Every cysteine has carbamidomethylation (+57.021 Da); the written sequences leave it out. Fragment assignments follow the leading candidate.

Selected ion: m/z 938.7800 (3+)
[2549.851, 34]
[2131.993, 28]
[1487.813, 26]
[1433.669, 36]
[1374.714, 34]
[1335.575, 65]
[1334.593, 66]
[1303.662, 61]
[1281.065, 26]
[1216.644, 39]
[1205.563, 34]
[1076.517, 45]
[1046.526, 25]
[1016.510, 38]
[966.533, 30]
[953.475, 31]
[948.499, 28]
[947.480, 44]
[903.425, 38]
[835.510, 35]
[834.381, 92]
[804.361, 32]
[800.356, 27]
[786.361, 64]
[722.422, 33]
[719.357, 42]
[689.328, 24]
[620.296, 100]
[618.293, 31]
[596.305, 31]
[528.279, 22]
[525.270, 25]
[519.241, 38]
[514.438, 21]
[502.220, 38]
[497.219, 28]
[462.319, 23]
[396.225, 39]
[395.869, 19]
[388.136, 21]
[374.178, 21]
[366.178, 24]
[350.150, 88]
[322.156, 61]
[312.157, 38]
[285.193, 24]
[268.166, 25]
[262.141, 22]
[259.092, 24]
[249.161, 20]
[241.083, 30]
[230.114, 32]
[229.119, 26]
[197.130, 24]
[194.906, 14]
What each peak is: 262.141 is y2 +DK; 519.241 is y4 +QE; 620.296 is y5 +T; 719.357 is y6 +V; 834.381 is y7 +D; 947.480 is y8 +L; 1076.517 is y9 +E; 1205.563 is y10 +E; 1334.593 is y11 +E; 1433.669 is y12 +V; 350.150 is b2 +YW; 497.219 is b3 +F; 786.361 is b6 +FAA; 502.220 is y4-NH3; 322.156 is a2; 197.130 is internal-PV; 229.119 is internal-VE; 230.114 is internal-TQ; 241.083 is internal-EE-H2O; 259.092 is internal-EE; 268.166 is internal-APV; 388.136 is internal-EEE; 396.225 is internal-PVAQ; 525.270 is internal-PVAQE; 596.305 is internal-PVAQEA
Putative IDs:
- YWFFAAPVAQEAVEEELDVTQEDK: 99%
Elemental formula: C129H184N28O43
Theoretical neutral mass: 2813.3072 Da
Precursor mass error: +3.9 ppm
Explained intensity: 54%
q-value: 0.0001
Measured neutral mass: 2813.318 Da

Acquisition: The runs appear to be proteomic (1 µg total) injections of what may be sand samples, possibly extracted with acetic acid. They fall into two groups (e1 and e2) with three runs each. The proteins were cleaved with trypsin. Method used for fragmentation: HCD.